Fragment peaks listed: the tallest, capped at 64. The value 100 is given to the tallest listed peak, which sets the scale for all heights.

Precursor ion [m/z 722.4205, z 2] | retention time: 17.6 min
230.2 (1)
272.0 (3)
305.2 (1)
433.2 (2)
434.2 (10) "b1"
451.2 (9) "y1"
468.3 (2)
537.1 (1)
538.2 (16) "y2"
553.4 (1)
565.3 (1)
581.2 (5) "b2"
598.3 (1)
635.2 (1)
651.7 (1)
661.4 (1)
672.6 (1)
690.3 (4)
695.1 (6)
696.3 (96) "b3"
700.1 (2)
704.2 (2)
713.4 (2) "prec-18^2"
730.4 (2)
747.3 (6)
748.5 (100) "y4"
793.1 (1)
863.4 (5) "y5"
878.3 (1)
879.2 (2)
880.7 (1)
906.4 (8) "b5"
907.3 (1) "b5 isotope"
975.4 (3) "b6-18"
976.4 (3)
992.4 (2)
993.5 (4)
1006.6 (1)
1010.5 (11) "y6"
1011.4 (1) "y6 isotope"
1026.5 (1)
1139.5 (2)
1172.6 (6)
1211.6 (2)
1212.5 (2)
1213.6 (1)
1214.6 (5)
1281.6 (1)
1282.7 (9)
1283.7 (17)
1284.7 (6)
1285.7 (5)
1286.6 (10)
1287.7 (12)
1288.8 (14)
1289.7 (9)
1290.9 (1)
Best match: (+304.21)-EFDPISK(+304.21)
Estimated probability: 0.99
Lower-ranked matches: nothing close
Formula: C52[13C]14H106N14[15N]2O19 | Explained intensity: 63% | Protein match: Cell division control protein 3 (CDC3, P32457) | Residues: 423-429 | Protein's organism: Saccharomyces cerevisiae

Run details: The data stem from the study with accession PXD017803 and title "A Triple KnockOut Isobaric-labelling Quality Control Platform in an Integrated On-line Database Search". Species of origin: Saccharomyces cerevisiae. The digesting enzyme was trypsin. Note that fragmentation was by CID. Fragment masses are of low resolution, good to about 0.5 m/z.